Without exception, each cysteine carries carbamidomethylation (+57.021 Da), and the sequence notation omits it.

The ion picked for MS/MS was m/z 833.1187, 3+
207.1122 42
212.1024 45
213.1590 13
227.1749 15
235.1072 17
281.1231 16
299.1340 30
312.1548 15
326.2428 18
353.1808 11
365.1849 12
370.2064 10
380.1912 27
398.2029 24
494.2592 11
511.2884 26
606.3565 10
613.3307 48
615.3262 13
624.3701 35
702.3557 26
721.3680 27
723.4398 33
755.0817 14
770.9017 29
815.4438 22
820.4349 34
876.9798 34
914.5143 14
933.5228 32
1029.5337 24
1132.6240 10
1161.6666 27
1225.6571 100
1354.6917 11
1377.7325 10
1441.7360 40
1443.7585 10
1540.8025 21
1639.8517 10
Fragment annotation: 207.11 is a2 | 212.10 is int(PN) | 213.16 is int(VL) | 227.17 is int(LL) | 235.11 is b2 | 281.12 is int(PNS-H2O) | 299.13 is int(PNS) | 312.15 is int(PVD) | 326.24 is int(VLL) | 365.18 is y3 | 398.20 is int(PNSV) | 511.29 is int(PNSVL) | 613.33 is y11++ | 615.33 is y5 | 624.37 is int(PNSVLL) | 702.36 is y6 | 721.37 is y13++ | 755.08 is y21+++ | 770.90 is y14++ | 815.44 is y7 | 820.43 is y15++ | 876.98 is y16++ | 914.51 is y8 | 933.52 is y17++ | 1029.53 is y9 | 1161.67 is y11-CH4SO | 1225.66 is y11 | 1354.69 is y12 | 1377.73 is y13-CH4SO | 1441.74 is y13 | 1540.80 is y14 | 1639.85 is y15
Leading candidate: YAPNSVLLVVSEPVDVLSHLAM(ox)K
Estimated probability: 99%
Modified residues: oxidation on M22
Elemental formula: C113H185N27O34S
Calculated mass: 2496.3298 Da
Mass error: +1.8 ppm
Bonds covered: 14 of 22
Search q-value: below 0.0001
Neutral mass: 2496.334 Da
Residues whose order the peaks leave open: Y1-A2, P3-V6, P13-V14, H19-L20, A21-K23

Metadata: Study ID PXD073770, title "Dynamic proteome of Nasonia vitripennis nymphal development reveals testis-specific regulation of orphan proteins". In terms of species, the sample is from Nasonia vitripennis. The digestion used trypsin. The instrument was Q Exactive HF.